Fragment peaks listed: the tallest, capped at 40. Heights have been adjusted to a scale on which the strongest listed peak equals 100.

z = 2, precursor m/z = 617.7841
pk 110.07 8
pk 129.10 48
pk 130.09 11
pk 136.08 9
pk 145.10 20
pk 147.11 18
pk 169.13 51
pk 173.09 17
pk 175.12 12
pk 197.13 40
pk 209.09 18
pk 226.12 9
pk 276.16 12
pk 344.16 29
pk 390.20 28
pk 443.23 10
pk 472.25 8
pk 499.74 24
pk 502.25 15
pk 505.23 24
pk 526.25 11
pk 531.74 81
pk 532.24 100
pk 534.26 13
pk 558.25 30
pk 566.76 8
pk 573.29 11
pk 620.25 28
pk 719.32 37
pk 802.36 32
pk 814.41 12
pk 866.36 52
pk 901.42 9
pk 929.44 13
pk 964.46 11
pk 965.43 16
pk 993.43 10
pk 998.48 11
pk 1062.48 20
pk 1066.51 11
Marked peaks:
mz,ion
129.10,y1-H2O
130.09,y1-NH3
145.10,a2
147.11,y1
173.09,b2
276.16,y2
344.16,PVM(+15.99) internal
390.20,y3
443.23,PVM(+15.99)V internal
499.74,y9-CH4SO++
505.23,y4
531.74,y9++
532.24,y9++ 13C
620.25,y5
719.32,y6
802.36,y7-CH4SO
866.36,y7
901.42,y8-CH4SO
965.43,y8
998.48,y9-CH4SO
1062.48,y9
Potential peptides:
1. ATPVM(+15.99)VDDNEK - high
Theoretical neutral mass: 1233.5547 Da | Error: -0.9 ppm | Matched intensity: 68% | Bond coverage: 9 of 10 | Precursor neutral mass: 1233.554 Da | Residues whose order the peaks leave open: A1-T2

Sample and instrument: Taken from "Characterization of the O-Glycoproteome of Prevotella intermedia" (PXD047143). The sample was sourced from Prevotella intermedia ATCC 25611 = DSM 20706. The sample: strain: ATCC 25611. enzyme=trypsin. The data come from Orbitrap Fusion Lumos.